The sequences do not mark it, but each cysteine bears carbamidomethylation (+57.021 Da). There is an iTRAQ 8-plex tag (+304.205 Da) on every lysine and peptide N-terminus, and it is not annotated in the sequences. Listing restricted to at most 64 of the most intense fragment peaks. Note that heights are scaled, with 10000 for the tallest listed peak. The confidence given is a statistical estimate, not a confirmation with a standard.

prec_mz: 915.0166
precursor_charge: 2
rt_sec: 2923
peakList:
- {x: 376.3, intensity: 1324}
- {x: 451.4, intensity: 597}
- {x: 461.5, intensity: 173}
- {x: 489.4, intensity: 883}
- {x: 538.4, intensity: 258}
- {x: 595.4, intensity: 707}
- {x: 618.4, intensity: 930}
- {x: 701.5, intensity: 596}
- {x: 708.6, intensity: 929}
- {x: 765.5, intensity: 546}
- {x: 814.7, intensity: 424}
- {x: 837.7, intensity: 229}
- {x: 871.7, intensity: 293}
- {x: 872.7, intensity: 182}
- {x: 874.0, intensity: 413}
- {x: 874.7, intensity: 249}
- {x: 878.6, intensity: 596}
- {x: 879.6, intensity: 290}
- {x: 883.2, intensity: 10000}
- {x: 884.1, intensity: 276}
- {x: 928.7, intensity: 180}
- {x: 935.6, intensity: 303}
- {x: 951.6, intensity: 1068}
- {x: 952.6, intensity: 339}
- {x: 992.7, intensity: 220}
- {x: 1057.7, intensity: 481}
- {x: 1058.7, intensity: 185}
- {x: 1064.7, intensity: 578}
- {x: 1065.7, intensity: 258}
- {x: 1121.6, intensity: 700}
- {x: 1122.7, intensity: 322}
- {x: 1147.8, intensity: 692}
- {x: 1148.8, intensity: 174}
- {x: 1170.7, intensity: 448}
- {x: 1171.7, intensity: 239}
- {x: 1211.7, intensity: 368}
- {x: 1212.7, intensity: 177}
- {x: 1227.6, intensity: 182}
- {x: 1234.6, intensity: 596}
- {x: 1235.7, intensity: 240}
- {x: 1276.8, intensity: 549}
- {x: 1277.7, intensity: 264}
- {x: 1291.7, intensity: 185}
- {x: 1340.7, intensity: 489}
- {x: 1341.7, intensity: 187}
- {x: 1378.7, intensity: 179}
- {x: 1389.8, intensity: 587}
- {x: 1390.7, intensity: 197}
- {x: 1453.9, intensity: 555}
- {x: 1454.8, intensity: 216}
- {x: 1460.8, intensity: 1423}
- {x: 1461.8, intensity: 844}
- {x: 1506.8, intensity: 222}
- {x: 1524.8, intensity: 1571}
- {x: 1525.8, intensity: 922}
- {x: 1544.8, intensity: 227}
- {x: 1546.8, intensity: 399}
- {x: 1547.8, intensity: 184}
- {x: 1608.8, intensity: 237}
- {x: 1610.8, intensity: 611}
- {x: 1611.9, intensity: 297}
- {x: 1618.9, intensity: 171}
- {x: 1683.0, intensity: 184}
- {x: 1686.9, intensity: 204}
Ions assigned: 376.3 b1, 951.6 y7, 618.4 b3, 708.6 y4, 489.4 b2, 595.4 y3, 1121.6 b8, 451.4 y1, 878.6 b5, 1234.6 b9, 1064.7 y8, 1453.9 y11, 765.5 b4, 1340.7 y10, 1211.7 y9, 952.6 y7 iso1, 1122.7 b8 iso1, 935.6 b6, 879.6 b5 iso1, 538.4 y2, 1065.7 y8 iso1, 1235.7 b9 iso1, 837.7 y5, 992.7 b7, 1454.8 y11 iso1, 1341.7 y10 iso1, 1291.7 b10, 1378.7 b11, 1212.7 y9 iso1, 461.5 a2
Peptide call: AIEM(+15.99)LGGELGSK
Reliability: secure, 99%
Mods: oxidation on M4 | Chemical formula: C65[13C]14H137N19[15N]2O25S | Intensity explained: 37% | Bonds covered: 11 of 11

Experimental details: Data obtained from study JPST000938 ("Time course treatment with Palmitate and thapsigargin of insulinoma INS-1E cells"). Species of origin: Rattus rattus. Recorded for this sample: material: INS-1E insulinoma cells; strain: INS-1E. Digested with trypsin. Run on LTQ Orbitrap Velos, fragmented with CID. Low-resolution MS/MS; allow 0.5 m/z on fragment masses.